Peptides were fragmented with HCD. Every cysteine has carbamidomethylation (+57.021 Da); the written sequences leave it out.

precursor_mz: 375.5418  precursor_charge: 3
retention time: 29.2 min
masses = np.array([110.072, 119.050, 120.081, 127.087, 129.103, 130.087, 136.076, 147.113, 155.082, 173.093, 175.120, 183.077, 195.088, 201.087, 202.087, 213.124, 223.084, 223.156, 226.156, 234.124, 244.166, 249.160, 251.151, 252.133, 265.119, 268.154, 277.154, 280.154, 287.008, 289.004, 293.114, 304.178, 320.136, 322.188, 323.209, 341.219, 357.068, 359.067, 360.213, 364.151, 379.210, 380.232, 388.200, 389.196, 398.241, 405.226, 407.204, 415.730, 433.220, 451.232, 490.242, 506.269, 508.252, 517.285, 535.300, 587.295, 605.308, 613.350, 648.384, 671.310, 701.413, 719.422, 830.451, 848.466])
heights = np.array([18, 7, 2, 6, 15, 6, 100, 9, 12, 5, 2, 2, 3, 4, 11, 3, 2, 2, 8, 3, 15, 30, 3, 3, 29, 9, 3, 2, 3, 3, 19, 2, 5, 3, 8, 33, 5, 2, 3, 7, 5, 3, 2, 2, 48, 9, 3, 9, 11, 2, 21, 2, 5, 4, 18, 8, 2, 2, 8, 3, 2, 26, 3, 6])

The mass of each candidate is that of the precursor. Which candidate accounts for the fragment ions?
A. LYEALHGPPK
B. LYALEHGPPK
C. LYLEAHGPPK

Answer: A
The matched b and y ions number 12 for A, 9 for B and 9 for C.

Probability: 99%
Labelled peaks:
* 110.072 = Imm-H
* 127.087 = GP-28 internal
* 129.103 = y1-18
* 130.087 = y1-17
* 136.076 = Imm-Y
* 147.113 = y1
* 155.082 = GP internal
* 173.093 = EA-28 internal
* 183.077 = EA-18 internal
* 195.088 = HG internal
* 201.087 = EA internal
* 223.156 = LH-28 internal
* 226.156 = y2-18
* 244.166 = y2
* 249.160 = a2
* 251.151 = LH internal
* 252.133 = GPP internal
* 265.119 = YE-28 internal
* 268.154 = y5^2
* 277.154 = b2
* 293.114 = YE internal
* 322.188 = ALH internal
* 323.209 = y3-18
* 341.219 = y3
* 360.213 = y7^2
* 364.151 = YEA internal
* 379.210 = ALHG internal
* 380.232 = y4-18
* 389.196 = HGPP internal
* 398.241 = y4
* 405.226 = LHGP internal
* 415.730 = y8-18^2
* 451.232 = EALH internal
* 506.269 = y9^2
* 535.300 = y5
* 648.384 = y6
* 719.422 = y7
* 830.451 = y8-18
* 848.466 = y8